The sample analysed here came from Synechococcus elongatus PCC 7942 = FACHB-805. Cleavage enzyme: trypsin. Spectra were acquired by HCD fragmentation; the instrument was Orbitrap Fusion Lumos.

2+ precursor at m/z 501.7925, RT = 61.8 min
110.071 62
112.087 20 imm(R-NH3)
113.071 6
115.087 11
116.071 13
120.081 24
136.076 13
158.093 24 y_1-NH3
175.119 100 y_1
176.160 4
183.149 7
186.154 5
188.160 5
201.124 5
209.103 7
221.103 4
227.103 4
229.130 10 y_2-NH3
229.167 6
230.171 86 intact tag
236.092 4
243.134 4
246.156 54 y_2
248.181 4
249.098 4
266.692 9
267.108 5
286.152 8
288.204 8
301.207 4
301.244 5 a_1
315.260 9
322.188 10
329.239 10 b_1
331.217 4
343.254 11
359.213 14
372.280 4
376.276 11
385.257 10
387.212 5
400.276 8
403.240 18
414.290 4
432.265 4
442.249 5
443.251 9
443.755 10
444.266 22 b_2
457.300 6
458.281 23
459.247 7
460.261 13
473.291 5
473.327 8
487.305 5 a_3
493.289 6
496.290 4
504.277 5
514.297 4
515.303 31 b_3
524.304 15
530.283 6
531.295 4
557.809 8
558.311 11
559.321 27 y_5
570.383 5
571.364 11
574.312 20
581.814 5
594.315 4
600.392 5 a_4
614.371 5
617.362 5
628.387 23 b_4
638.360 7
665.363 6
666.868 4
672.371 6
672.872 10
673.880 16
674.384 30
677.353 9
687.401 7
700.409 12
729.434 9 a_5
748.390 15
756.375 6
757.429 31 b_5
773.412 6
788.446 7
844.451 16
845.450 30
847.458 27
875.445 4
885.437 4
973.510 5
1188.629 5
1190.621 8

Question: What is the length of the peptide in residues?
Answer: Number of residues: 7.

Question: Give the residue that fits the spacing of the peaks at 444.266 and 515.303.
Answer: The gap comes to 71.037. The residue that fits is alanine (A), residue mass 71.037.

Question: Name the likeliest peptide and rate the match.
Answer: [+229.1629]-VDALEAR, probability 99%

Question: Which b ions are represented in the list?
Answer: b1, b2, b3, b4 and b5.

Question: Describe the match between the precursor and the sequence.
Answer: Since the calculated m/z is 501.7927, the error works out to -0.4 ppm.

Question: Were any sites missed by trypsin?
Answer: None.

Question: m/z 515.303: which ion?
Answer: It is b_3 at m/z 515.303: the first 3 residues (VDA), charge 1+.